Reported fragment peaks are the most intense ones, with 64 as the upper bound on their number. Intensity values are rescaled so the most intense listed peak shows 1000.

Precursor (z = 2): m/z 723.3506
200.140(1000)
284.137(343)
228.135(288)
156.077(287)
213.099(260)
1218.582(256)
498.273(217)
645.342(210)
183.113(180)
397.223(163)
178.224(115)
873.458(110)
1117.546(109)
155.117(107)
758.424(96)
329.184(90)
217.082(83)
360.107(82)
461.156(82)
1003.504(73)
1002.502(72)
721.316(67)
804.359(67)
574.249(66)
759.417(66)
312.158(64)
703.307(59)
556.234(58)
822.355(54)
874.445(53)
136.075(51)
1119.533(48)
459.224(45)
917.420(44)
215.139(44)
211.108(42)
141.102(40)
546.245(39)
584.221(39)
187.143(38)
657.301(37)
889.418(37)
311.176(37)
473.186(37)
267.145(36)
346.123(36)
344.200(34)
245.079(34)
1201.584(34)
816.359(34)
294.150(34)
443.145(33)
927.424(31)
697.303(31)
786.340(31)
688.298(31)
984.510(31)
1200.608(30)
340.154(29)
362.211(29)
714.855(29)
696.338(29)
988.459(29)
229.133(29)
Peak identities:
156.077	y1+
213.099	y2+
284.137	y3+
397.223	y4+
498.273	y5+
645.342	y6+
758.424	y7+
873.458	y8+
1002.502	y9+
1117.546	y10+
1218.582	y11+
228.135	b2+
329.184	b3+
211.108	b2-NH3+
311.176	b3-H2O+
312.158	b3-NH3+
556.234	b5-NH3+
200.140	a2+
714.855	p-NH3++
215.139	LT internal
217.082	TD internal
245.079	DE internal
344.200	LFT-H2O internal
360.107	DED internal
362.211	LFT internal
461.156	TDED internal
1003.504	y9+ M+1
Top candidate: NLTDEDLFTIAGH
Conf.: 0.99
Calculated mass: 1444.6834 Da
Precursor mass error: +2.2 ppm
Bonds covered: 11 of 12
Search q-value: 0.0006
Neutral mass: 1444.687 Da

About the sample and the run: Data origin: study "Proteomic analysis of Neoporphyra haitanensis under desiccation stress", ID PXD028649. Taxon: Pyropia haitanensis. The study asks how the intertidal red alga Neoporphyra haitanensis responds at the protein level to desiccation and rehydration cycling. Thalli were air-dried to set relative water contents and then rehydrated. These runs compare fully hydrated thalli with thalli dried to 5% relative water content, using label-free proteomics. Sample conditions: material: thalli; treatment: desiccation to 5% relative water content. Enzyme: trypsin. MS2 spectra: HCD, acquired on Orbitrap Fusion Lumos.